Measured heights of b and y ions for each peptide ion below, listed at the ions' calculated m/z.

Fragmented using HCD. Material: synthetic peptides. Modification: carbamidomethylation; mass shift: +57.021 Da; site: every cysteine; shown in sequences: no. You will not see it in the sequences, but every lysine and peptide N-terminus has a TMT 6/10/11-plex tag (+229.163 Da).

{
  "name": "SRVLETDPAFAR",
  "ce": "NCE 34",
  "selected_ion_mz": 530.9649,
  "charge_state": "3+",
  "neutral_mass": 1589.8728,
  "mz": [175.119, 237.155, 246.156, 281.161, 393.224, 407.753, 458.277, 464.262, 515.790, 561.314, 564.317, 599.835, 673.369, 676.341, 708.888, 777.389],
  "intensity": [140, 40, 10, 60, 30, 60, 20, 30, 999, 549, 40, 120, 40, 10, 30, 20],
  "annotation": ["y(1)", "b(2)++", "y(2)", "y(5)++", "y(3)", "b(5)++", "b(6)++", "y(4)", "b(7)++", "y(5)", "b(8)++", "b(9)++", "b(10)++", "y(6)", "b(11)++", "y(7)"]
}

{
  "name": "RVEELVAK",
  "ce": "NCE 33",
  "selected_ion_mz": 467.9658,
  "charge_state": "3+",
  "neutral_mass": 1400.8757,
  "mz": [193.639, 243.174, 273.694, 307.695, 372.216, 376.276, 428.758, 447.313, 478.292, 513.811, 546.381, 614.382, 659.465, 743.425, 788.508, 856.509, 955.577, 1026.615],
  "intensity": [40, 20, 30, 210, 509, 470, 370, 999, 310, 100, 360, 100, 130, 70, 60, 80, 40, 40],
  "annotation": ["b(1)++", "b(2)++", "y(3)++", "b(3)++", "b(4)++", "y(1)", "b(5)++", "y(2)", "b(6)++", "b(7)++", "y(3)", "b(3)", "y(4)", "b(4)", "y(5)", "b(5)", "b(6)", "b(7)"]
}

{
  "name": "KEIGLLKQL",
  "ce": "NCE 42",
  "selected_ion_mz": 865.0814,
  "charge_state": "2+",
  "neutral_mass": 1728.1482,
  "mz": [260.160, 443.792, 500.334, 556.876, 587.428, 617.418, 716.471, 730.502, 735.505, 799.534, 829.555, 843.586, 886.576, 900.608, 999.660, 1013.692, 1112.744, 1142.735],
  "intensity": [20, 120, 140, 80, 849, 579, 999, 310, 460, 220, 390, 120, 579, 410, 639, 150, 340, 140],
  "annotation": ["y(2)", "b(4)++", "b(5)++", "b(6)++", "b(1)", "y(3)", "b(2)", "y(4)", "b(7)++", "b(8)++", "b(3)", "y(5)", "b(4)", "y(6)", "b(5)", "y(7)", "b(6)", "y(8)"]
}

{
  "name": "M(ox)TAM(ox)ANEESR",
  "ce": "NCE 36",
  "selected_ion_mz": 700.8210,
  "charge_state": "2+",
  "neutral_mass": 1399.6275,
  "mz": [175.119, 262.151, 377.206, 391.194, 478.253, 549.290, 634.279, 696.326, 705.316, 767.363, 852.352, 923.389, 1010.448, 1024.436, 1139.491, 1226.523],
  "intensity": [300, 999, 210, 260, 20, 90, 80, 30, 190, 30, 20, 380, 20, 100, 30, 20],
  "annotation": ["y(1)", "y(2)", "b(1)", "y(3)", "b(2)", "b(3)", "y(5)", "b(4)", "y(6)", "b(5)", "y(7)", "y(8)", "b(7)", "y(9)", "b(8)", "b(9)"]
}

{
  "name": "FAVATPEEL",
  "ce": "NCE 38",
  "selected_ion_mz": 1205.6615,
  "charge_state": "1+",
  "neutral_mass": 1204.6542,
  "mz": [132.102, 377.239, 448.276, 487.240, 547.344, 618.381, 719.429, 945.524],
  "intensity": [10, 529, 999, 60, 789, 639, 160, 10],
  "annotation": ["y(1)", "b(1)", "b(2)", "y(4)", "b(3)", "b(4)", "b(5)", "b(7)"]
}

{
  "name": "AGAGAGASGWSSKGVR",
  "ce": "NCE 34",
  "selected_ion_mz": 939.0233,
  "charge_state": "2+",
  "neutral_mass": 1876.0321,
  "mz": [175.119, 301.207, 331.209, 358.229, 429.266, 486.287, 557.324, 614.346, 632.354, 685.383, 760.413, 788.923, 802.433, 829.437, 851.967, 1105.632, 1189.580, 1192.664, 1263.701, 1320.722, 1391.759, 1448.781, 1519.818, 1576.839],
  "intensity": [999, 370, 90, 410, 320, 350, 170, 190, 50, 100, 50, 80, 80, 120, 80, 150, 100, 160, 90, 210, 100, 230, 150, 260],
  "annotation": ["y(1)", "b(1)", "y(3)", "b(2)", "b(3)", "b(4)", "b(5)", "b(6)", "y(10)++", "b(7)", "y(14)++", "y(15)++", "b(14)++", "b(9)", "b(15)++", "y(8)", "b(12)", "y(9)", "y(10)", "y(11)", "y(12)", "y(13)", "y(14)", "y(15)"]
}